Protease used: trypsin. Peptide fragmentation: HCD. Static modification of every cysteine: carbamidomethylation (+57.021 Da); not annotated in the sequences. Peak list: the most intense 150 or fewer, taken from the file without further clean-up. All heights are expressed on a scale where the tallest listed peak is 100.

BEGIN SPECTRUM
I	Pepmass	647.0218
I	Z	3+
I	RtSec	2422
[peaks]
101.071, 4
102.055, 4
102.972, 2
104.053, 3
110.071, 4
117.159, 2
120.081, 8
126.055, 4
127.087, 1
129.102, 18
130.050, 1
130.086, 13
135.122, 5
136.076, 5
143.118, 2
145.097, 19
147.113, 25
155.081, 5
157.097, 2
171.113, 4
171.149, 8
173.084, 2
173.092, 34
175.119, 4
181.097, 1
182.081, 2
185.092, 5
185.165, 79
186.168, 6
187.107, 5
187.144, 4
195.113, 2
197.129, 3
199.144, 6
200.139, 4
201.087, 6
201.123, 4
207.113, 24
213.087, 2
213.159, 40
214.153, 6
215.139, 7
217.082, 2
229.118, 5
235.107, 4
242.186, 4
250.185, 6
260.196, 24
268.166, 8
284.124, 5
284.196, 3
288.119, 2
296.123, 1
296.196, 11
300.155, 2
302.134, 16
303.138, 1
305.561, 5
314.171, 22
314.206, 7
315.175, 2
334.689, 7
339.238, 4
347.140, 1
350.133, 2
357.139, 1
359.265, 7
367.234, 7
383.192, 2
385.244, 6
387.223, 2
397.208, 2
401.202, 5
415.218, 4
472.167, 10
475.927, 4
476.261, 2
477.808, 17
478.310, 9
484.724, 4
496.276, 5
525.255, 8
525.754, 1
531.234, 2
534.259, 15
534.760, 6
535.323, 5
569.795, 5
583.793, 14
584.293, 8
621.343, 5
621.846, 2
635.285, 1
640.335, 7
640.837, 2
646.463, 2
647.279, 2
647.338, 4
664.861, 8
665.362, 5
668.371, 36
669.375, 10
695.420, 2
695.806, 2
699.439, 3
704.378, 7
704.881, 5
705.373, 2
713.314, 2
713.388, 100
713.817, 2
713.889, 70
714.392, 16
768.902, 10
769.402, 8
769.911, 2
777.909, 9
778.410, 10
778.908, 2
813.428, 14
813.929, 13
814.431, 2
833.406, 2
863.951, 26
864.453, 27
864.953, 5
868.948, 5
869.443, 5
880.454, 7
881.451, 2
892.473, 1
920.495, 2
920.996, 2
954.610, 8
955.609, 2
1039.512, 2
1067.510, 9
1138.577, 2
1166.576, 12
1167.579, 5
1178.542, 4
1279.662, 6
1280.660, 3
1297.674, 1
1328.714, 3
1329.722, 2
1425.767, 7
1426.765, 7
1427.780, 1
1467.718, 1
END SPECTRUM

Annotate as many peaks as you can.
immonium E 102.055
int. GP-CO 127.087
y1-H2O 129.102
y1-NH3 130.086
int. TA-CO 145.097
y1 147.113
int. GP 155.081
int. PS-CO 157.097
int. VV-CO 171.149
int. TA 173.092
int. PS 185.092
a2 185.165
a2 M+1 186.168
int. SV 187.107
int. LT-CO 187.144
int. LT-H2O 197.129
int. VV 199.144
int. AE 201.087
b2 213.159
int. LT 215.139
y2-H2O 242.186
y2 260.196
int. TAE-H2O 284.124
b3-H2O 296.196
int. TAE 302.134
int. TAE M+1 303.138
b3 314.206
int. PSGD 357.139
y3 359.265
b4-H2O 367.234
b4 385.244
int. LTAE 415.218
int. PSGDD 472.167
y9++ 477.808
y9++ M+1 478.310
b5-H2O 496.276
y10++ 535.323
y12++ 621.343
y12++ M+1 621.846
y13++ 664.861
y13++ M+1 665.362
y7 699.439
y14-H2O++ 704.378
y14-H2O++ M+1 704.881
y14++ 713.388
y14++ M+1 713.889
y14++ M+2 714.392
y15-H2O++ 768.902
y15-H2O++ M+1 769.402
y15++ 777.909
y15++ M+1 778.410
y15++ M+2 778.908
y16++ 813.428
y16++ M+1 813.929
y16++ M+2 814.431
y17++ 863.951
y17++ M+1 864.453
y17++ M+2 864.953
y18++ 920.495
y18++ M+1 920.996
y9 954.610
y9 M+1 955.609
y13 1328.714
y13 M+1 1329.722
y14 1425.767
y14 M+1 1426.765
y14 M+2 1427.780

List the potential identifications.
VLTAEPSGDDVRGPSVVLK - very high

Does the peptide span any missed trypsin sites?
The peptide has 1, after R12.